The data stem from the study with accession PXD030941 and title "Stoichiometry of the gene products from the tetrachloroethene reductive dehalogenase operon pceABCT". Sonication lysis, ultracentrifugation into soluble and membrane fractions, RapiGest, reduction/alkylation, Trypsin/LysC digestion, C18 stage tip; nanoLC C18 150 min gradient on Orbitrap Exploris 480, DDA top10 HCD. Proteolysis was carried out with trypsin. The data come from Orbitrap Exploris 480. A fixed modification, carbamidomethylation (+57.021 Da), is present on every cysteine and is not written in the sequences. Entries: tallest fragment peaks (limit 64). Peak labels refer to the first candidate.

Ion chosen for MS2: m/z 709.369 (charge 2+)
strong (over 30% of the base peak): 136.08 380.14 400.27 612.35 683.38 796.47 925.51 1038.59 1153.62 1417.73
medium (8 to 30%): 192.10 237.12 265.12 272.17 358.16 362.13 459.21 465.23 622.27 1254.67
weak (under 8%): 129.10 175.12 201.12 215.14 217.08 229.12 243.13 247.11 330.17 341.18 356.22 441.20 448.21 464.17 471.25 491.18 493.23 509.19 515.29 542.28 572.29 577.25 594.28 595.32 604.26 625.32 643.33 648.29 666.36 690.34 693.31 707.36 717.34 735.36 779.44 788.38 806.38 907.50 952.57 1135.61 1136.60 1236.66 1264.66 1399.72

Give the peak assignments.
175.12 is y1 +R; 272.17 is y2 +P; 400.27 is y3 +K; 515.29 is y4 +D; 612.35 is y5 +P; 683.38 is y6 +A; 796.47 is y7 +L; 925.51 is y8 +E; 1038.59 is y9 +L; 1153.62 is y10 +D; 1254.67 is y11 +T; 265.12 is b2 +YT; 380.14 is b3 +D; 493.23 is b4 +L; 622.27 is b5 +E; 735.36 is b6 +L; 806.38 is b7 +A; 595.32 is y5-NH3; 666.36 is y6-NH3; 779.44 is y7-NH3; 907.50 is y8-H2O; 1135.61 is y10-H2O; 1136.60 is y10-NH3; 1236.66 is y11-H2O; 247.11 is b2-H2O; 362.13 is b3-H2O; 604.26 is b5-H2O; 717.34 is b6-H2O; 788.38 is b7-H2O; 237.12 is a2; 465.23 is a4; 594.28 is a5; 707.36 is a6; 1417.73 is parent; 201.12 is internal-DL-CO; 215.14 is internal-LE-CO; 217.08 is internal-TD; 229.12 is internal-DL; 243.13 is internal-LE; 330.17 is internal-TDL; 341.18 is internal-PDK; 356.22 is internal-LEL; 358.16 is internal-DLE; 459.21 is internal-TDLE; 471.25 is internal-DLEL; 136.08 is Imm-Y

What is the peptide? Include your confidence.
YTDLELAPDKPR
Assignment confidence: near certain, 99%
Other contenders: -

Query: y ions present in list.
y1, y2, y3, y4, y5, y6, y7, y8, y9, y10 and y11.

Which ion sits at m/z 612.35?
m/z 612.35: y5, the last 5 residues (PDKPR), charge 1+.